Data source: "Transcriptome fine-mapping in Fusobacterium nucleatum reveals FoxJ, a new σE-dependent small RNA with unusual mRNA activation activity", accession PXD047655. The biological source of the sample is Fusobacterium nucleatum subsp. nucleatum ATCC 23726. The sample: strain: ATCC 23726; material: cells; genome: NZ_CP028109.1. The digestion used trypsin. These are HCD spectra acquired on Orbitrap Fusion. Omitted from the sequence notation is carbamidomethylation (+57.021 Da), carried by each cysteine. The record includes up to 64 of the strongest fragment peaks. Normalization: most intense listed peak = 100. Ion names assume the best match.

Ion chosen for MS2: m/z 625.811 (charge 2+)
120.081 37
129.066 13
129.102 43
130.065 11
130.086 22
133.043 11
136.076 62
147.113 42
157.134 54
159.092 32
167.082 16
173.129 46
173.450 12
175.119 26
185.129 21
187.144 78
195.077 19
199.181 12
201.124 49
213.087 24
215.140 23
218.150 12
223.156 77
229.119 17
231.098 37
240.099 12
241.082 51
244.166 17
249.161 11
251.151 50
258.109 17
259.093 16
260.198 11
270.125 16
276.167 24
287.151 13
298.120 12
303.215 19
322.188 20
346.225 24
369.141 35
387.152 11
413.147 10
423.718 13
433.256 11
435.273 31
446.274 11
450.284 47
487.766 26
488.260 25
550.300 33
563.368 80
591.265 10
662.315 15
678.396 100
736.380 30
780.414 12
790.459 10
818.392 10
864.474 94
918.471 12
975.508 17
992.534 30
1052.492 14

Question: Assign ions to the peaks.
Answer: y_1 +K at 147.113 | y_2 +R at 303.215 | y_3 +F at 450.284 | y_4 +I at 563.368 | y_5 +D at 678.396 | y_6 +W at 864.474 | y_7 +Q at 992.534 | b_2 +EE at 259.093 | b_3 +Q at 387.152 | y_1-H2O at 129.102 | y_1-NH3 at 130.086 | y_3-NH3 at 433.256 | y_7-NH3 at 975.508 | y_7-H2O(2+) at 487.766 | y_7-NH3(2+) at 488.260 | b_2-H2O at 241.082 | b_3-H2O at 369.141 | a_2 at 231.098 | DI-CO internal at 201.124 | DI internal at 229.119 | EQ-H2O internal at 240.099 | EQ internal at 258.109 | imm(F) at 120.081 | imm(W) at 159.092

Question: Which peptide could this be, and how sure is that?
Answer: EEQWDIFRK
Posterior probability: 0.99
Also possible: nothing close

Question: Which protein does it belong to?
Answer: Hydrolase, TatD family (tatD, D5RCA4), residues 105 to 113.